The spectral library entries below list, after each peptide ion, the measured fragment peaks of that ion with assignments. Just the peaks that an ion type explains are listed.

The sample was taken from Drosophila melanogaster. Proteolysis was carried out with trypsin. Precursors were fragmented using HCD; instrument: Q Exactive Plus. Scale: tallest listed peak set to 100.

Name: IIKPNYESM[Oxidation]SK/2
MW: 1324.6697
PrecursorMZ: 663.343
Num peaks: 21
102.056 2 imm(E)
129.103 100 y1-H2O+
130.087 3 y1-NH3+
136.076 5 imm(Y)
147.113 6 y1+
199.181 24 a2+
227.176 11 b2+
242.187 8 int. IK
468.212 4 y4+
486.211 5 y8++
518.258 10 y9-CH4SO++
541.748 3 y9-NH3++
550.259 39 y9++
597.255 2 y5+
606.802 5 y10++
631.344 13 prec-CH4SO++
907.416 19 y8-CH4SO+
953.404 3 y8-H2O+
971.415 66 y8+
1035.508 3 y9-CH4SO+
1099.509 9 y9+
ID confidence: 0.99

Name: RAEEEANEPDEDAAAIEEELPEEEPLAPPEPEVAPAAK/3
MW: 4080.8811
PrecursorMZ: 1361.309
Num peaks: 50
282.181 3 int. PLA
356.146 6 int. PEE
386.240 12 y4+
457.277 5 y5+
485.188 14 int. PEEE
501.221 2 int. IEEE
553.299 32 y11++
649.321 2 int. PPEPEV
686.308 2 b6+
693.886 6 y14++
694.387 7 y14++ isotope
695.327 4 int. PEEEPL
728.794 2 b13++
782.443 10 y8+
799.835 4 b15++
800.340 6 b15++ isotope
856.371 6 b16++
929.397 14 b8+
935.978 7 y18++
985.409 2 b18++
992.517 4 y19++
1008.540 5 y10+
1041.435 2 b19-NH3++
1049.942 6 b19++
1087.581 2 y11-H2O+
1105.590 100 y11+
1106.482 5 b20++
1141.479 3 b10+
1176.627 8 y12+
1270.521 2 b11+
1271.523 2 b11+ isotope
1348.572 3 b24++
1349.076 8 b24++ isotope
1385.553 4 b12+
1386.764 26 y14+
1453.647 3 b26++
1456.581 3 b13+
1480.653 3 b27-NH3++
1489.157 5 b27++
1515.807 4 y15+
1527.624 7 b14+
1598.660 6 b15+
1599.663 7 b15+ isotope
1711.740 11 b16+
1840.781 4 b17+
1870.948 19 y18+
1969.831 2 b18+
2098.873 4 b19+
2211.957 21 b20+
2977.307 3 b27+
ID confidence: 0.99

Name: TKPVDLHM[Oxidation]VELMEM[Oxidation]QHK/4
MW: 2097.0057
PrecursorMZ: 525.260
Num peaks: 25
147.113 18 y1+
212.140 24 b2-H2O+
230.150 43 b2+
284.172 10 y2+
312.156 30 int. PVD
410.178 9 y6++
519.913 13 y12+++
541.298 9 b5+
559.265 13 y4+
562.300 13 int. PVDLH
583.798 9 b10++
622.295 9 y10-CH4SO++
623.629 100 y15+++
654.293 9 y10++
688.309 30 y5+
722.823 16 y11++
755.350 9 y6-CH4SO+
779.366 8 y12++
804.880 23 y13-CH4SO++
819.349 30 y6+
836.879 33 y13++
854.411 12 y14-CH4SO++
886.414 16 y14++
932.432 19 y7+
1061.476 15 y8+
ID confidence: 0.99

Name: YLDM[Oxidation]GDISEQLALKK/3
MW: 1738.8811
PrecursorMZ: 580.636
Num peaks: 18
129.102 37 y1-H2O+
130.086 10 y1-NH3+
136.076 100 imm(Y)
147.113 17 y1+
249.160 75 a2+
275.208 11 y2+
277.155 13 b2+
435.118 14 int. DM[Oxidation]GD
459.329 15 y4+
572.413 10 y5+
601.345 9 y11++
674.862 13 y12++
700.377 19 y13-CH4SO++
700.469 9 y6+
732.374 60 y13++
788.916 15 y14++
916.546 19 y8+
1201.678 10 y11+
ID confidence: 0.99